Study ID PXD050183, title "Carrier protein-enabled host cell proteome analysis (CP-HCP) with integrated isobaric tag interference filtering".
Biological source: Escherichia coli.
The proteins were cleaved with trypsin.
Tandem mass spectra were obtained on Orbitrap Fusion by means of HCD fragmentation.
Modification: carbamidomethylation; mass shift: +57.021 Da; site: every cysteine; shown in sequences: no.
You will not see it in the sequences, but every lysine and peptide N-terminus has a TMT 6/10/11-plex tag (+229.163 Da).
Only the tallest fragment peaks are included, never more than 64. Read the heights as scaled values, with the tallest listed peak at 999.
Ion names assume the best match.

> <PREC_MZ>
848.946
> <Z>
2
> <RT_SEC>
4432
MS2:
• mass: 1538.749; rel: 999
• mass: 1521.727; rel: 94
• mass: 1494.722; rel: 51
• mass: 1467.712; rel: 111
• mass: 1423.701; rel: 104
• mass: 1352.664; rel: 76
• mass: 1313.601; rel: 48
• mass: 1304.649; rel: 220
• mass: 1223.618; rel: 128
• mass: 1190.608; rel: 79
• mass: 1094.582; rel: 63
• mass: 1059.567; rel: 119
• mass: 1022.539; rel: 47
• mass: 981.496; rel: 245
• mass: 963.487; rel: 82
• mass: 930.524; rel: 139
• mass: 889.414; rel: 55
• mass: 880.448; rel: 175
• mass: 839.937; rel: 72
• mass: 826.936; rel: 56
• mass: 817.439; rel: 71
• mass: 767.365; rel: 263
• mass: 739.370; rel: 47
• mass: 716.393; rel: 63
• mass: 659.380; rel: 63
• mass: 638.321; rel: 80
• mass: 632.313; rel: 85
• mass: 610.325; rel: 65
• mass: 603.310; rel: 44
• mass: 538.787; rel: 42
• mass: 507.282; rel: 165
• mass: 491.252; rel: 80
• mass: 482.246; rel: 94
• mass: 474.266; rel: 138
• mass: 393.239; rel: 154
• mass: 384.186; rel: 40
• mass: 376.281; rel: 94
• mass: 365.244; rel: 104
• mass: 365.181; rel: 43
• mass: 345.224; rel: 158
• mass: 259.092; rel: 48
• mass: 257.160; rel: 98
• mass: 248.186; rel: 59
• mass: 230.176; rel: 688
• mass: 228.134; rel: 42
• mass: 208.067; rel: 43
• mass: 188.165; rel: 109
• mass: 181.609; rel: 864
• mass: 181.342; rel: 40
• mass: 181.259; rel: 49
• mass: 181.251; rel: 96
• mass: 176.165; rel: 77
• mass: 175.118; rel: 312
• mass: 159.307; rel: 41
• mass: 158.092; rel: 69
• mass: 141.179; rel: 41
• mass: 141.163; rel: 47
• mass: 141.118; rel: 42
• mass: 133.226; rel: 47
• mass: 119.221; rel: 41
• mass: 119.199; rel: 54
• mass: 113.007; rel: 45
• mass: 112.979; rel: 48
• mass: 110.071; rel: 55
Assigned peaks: 175.118 y1, 345.224 y3, 474.266 y4, 603.310 y5, 716.393 y6, 817.439 y7, 930.524 y8, 1059.567 y9, 1190.608 y10, 1304.649 y11, 393.239 b1, 507.282 b2, 638.321 b3, 767.365 b4, 880.448 b5, 981.496 b6, 1094.582 b7, 1223.618 b8, 1352.664 b9, 1423.701 b10, 158.092 y1-NH3, 257.160 y2-NH3, 963.487 b6-H2O, 365.244 a1, 610.325 a3, 739.370 a4, 839.937 precursor-H2O^2+, 259.092 int(EE)
Rank 1: YNMELTLEEAVR (0.99)
Modified residues: only the fixed ones | Elemental formula: C71[13C]4H122N17[15N]O24S | Cleavages seen: 11 of 11 | Protein match: Chaperone protein DnaJ (dnaJ, Q8XA65) | Protein positions: 119-130 | Species: Escherichia coli | Precursor neutral mass: 1695.877 Da | Order not shown by the fragments: none